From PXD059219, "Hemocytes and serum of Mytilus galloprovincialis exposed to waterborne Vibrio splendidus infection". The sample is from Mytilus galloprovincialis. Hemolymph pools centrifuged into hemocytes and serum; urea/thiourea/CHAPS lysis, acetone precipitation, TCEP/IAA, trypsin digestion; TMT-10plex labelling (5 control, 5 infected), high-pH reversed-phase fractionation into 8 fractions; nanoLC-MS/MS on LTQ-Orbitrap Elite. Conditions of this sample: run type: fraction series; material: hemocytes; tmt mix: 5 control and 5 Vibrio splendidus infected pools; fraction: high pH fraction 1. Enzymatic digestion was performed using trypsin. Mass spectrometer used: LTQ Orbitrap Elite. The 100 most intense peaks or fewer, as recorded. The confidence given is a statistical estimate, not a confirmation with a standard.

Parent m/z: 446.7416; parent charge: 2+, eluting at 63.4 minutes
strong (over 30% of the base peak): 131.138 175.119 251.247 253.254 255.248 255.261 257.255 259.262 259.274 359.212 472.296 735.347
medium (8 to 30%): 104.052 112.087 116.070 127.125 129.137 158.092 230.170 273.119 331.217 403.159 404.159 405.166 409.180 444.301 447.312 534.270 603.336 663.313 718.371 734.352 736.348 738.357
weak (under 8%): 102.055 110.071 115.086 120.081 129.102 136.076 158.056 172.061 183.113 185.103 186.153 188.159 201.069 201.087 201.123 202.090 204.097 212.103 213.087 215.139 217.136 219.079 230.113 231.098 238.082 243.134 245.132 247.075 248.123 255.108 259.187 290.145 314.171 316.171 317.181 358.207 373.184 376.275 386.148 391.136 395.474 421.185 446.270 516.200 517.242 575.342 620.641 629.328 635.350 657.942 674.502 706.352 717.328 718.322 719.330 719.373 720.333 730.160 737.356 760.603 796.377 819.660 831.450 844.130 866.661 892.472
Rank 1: (+26.02)-FKGIMDR
Probability: 0.80
Peak annotations: y_1 +R 175.119 | y_2 +D 290.145 | y_3 +M 421.185 | y_4 +I 534.270 | b_3 +(+26.02)-FKG 359.212 | b_4 +I 472.296 | b_5 +M 603.336 | b_6 +D 718.371 | y_1-NH3 158.092 | y_2-NH3 273.119 | y_3-NH3 404.159 | y_4-NH3 517.242 | a_3 331.217 | a_4 444.301 | a_5 575.342 | p 892.472 | Imm-M 104.052 | Imm-R-NH3 112.087 | Imm-F 120.081 | y_3-NH3 M+1 405.166 | b_6 M+1 719.373